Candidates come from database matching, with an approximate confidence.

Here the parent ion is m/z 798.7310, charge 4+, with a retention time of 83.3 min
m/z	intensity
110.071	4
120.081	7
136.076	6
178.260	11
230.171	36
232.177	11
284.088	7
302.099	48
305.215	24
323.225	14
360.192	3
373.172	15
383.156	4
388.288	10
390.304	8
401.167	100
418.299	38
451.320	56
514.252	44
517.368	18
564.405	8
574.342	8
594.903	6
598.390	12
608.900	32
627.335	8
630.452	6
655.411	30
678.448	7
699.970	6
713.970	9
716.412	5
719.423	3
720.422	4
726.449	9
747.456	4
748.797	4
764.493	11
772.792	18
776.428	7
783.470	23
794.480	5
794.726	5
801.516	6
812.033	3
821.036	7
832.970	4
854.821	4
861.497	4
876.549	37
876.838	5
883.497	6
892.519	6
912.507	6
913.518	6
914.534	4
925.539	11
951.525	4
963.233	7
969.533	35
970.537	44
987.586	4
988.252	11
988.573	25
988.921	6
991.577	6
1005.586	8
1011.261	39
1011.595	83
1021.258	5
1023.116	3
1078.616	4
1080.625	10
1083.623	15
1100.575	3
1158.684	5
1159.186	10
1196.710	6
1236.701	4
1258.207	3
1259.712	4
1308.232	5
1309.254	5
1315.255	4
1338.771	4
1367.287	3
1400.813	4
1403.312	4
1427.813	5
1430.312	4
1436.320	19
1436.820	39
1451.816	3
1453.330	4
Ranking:
* (tmtpro)-LVIN(-nh3)GK(tmtpro)PITIFQERDPTNIK(tmtpro)	75%
Ion assignments:
120.081,immonium F
305.215,whole tag
390.304,a1
418.299,b1
451.320,y1
517.368,b2
564.405,y2
574.342,y7++
608.900,b6++
630.452,b3
678.448,y3
713.970,b8++
764.493,b9++
772.792,b15+++
776.428,y10++
794.480,precursor-NH3++++
794.726,precursor-NH3++++ M+1
812.033,b10-H2O++
821.036,b10++
832.970,y11++
854.821,y17+++
876.549,y5
876.838,b18+++
883.497,y12++
892.519,y18+++
914.534,b19+++
925.539,y19+++
991.577,y6
1023.116,b13++
1158.684,b15++
1159.186,b15++ M+1

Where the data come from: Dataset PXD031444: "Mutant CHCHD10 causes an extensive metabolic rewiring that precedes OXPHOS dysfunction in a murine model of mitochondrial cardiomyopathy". This sample is of Mus musculus origin. The sample: material: heart. Digestion protease: trypsin. The mass spectrometer used was Orbitrap Fusion Lumos, with HCD as the fragmentation method.